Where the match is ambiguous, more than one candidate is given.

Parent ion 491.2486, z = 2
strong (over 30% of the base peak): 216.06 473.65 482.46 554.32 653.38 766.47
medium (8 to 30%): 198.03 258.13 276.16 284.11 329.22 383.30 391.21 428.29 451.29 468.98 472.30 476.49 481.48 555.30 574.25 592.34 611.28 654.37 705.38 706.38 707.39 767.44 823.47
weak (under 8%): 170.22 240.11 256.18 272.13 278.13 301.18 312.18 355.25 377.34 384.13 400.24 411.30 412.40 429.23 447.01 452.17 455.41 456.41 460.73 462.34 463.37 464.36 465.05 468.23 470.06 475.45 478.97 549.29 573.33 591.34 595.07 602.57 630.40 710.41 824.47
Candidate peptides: {"[Carbamidomethyl]-TGLVYDEK": "75%"}
Measured neutral mass: 980.483 Da
Peak annotations:
198.03 → b2-H2O
216.06 → b2
258.13 → y2-H2O
276.16 → y2
301.18 → a3
329.22 → b3
391.21 → y3
400.24 → a4
428.29 → b4
429.23 → b4 13C
482.46 → parent-H2O++
554.32 → y4
555.30 → y4 13C
573.33 → b5-H2O
591.34 → b5
653.38 → y5
654.37 → y5 13C
706.38 → b6
707.39 → b6 13C
766.47 → y6
767.44 → y6 13C
823.47 → y7
824.47 → y7 13C

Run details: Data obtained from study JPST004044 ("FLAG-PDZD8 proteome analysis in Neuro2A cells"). The sample was prepared from Mus musculus. Conditions of this sample: strain: Neuro2A; material: cells; extract: FLAG immunoprecipitate. Proteolysis was carried out with trypsin. Acquisition was done on LTQ Orbitrap. Expect fragment mass errors of up to 0.5 m/z.